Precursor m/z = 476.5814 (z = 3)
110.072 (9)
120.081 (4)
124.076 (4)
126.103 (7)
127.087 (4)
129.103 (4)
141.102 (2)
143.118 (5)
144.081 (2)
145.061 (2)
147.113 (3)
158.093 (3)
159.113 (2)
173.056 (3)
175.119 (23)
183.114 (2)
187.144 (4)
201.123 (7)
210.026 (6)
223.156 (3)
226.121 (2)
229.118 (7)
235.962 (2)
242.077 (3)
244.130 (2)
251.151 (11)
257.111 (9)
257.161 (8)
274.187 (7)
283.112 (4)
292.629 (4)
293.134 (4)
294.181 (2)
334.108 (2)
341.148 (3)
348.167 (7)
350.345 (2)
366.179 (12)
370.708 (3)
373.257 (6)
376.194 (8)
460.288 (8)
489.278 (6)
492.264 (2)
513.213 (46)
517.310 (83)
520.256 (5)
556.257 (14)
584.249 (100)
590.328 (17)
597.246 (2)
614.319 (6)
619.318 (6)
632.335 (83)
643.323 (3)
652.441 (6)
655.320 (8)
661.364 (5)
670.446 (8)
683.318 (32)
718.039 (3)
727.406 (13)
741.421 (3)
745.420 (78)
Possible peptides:
1. HLDM(ox)AVLDGSVVR, probability 0.99
Modifications: oxidation on M4; Formula: C60H102N18O20S; Calculated monoisotopic mass: 1426.7238 Da; Backbone bonds with an ion: 11 of 12; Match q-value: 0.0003; Organism: Brachypodium distachyon
Peaks accounted for: 175.12 y1, 274.19 y2, 373.26 y3, 460.29 y4, 517.31 y5, 632.34 y6, 745.42 y7, 251.15 b2, 366.18 b3, 513.21 b4, 257.11 b4^2+, 584.25 b5, 292.63 b5^2+, 683.32 b6, 158.09 y1-NH3, 257.16 y2-NH3, 727.41 y7-H2O, 348.17 b3-H2O, 520.26 b5-CH4SO, 619.32 b6-CH4SO, 223.16 a2, 556.26 a5, 655.32 a6, 145.06 internal-GS, 173.06 internal-DG, 201.12 internal-LD-CO, 226.12 internal-GSV-H2O, 229.12 internal-LD, 244.13 internal-GSV, 334.11 internal-DM(ox)A, 110.07 imm H

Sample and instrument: Origin (species): Brachypodium distachyon. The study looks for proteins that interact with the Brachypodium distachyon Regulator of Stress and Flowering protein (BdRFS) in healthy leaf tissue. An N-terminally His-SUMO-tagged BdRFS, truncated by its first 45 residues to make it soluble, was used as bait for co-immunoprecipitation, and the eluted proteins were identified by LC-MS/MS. Digestion: trypsin. Instrument used: Q Exactive HF. Peaks come from MaxQuant's processed lists, in which most multiply charged fragments are given as 1+.